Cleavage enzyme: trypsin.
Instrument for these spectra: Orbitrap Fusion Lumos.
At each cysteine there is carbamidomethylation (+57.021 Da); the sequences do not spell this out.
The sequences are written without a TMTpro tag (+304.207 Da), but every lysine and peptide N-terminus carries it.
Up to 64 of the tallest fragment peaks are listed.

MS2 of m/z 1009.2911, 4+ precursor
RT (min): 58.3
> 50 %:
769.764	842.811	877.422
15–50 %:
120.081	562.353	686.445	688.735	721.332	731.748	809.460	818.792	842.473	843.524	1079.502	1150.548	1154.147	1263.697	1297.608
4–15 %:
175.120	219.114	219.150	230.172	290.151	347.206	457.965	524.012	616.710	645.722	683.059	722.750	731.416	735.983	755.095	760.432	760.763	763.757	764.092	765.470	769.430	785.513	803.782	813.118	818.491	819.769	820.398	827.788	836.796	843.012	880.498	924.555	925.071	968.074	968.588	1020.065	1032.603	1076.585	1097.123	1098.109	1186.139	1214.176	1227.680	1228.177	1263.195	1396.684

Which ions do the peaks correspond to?
y1	175.120
y3	347.206
y6	721.332
y7	820.398
y8	877.422
y10	1079.502
y11	1150.548
y12	1297.608
y13	1396.684
b4(2+)	686.445
b4(3+)	457.965
b5(2+)	735.983
b6(2+)	785.513
b6(3+)	524.012
b7(3+)	562.353
b8(2+)	924.555
b8(3+)	616.710
b9(2+)	968.074
b9(3+)	645.722
b10(2+)	1032.603
b10(3+)	688.735
b11(2+)	1097.123
b11(3+)	731.748
b12(2+)	1154.147
b12(3+)	769.764
b13(2+)	1227.680
b13(3+)	818.792
b14(2+)	1263.195
b14(3+)	842.473
int. FA	219.114
int. FAA	290.151
immonium F	120.081
b14(3+) 13C	842.811
b13(2+) 13C	1228.177
b14(2+) 13C	1263.697

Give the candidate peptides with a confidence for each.
KSKDVVDYSEENFAIVFAAMGVNMETAR
Posterior probability: 99%